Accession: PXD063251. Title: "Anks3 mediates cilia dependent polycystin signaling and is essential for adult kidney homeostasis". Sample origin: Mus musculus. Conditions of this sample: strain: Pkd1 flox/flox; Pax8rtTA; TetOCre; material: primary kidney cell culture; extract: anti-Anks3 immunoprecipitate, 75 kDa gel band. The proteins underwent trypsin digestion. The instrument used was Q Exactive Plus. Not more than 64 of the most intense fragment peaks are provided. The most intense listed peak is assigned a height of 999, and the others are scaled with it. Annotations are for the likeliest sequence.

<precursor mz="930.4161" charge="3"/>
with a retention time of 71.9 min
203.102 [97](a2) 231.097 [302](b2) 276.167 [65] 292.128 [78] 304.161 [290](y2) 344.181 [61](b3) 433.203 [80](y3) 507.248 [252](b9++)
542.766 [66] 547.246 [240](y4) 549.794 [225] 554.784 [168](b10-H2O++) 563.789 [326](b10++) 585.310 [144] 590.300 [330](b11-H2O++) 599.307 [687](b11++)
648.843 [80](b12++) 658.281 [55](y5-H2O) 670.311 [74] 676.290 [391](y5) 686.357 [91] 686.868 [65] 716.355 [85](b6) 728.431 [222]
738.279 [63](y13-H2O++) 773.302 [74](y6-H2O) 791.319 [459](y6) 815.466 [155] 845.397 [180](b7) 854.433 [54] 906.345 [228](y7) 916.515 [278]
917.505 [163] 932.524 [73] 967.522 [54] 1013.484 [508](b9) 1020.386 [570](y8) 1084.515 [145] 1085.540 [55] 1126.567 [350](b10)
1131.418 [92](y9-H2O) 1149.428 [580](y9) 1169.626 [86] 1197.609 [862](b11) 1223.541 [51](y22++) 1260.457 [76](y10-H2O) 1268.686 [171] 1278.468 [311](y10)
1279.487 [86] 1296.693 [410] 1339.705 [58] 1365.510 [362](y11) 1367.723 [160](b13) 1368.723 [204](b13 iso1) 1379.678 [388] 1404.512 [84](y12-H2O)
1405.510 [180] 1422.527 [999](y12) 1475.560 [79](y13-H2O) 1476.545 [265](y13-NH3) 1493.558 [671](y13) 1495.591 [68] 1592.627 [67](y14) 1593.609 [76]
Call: TELSEREPALAVAGSEENDDENEER
How sure: 0.99
Other contenders: none
PTMs: none
Elemental formula: C111H177N33O51
Monoisotopic mass: 2788.2271 Da
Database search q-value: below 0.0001
Protein match: Peptidylprolyl isomerase domain and WD repeat-containing protein 1 (Ppwd1, Q8CEC6)
Taxon: Mus musculus
Stretches of unproven order: T1-E2, S4-R6, P8-A9, E24-R25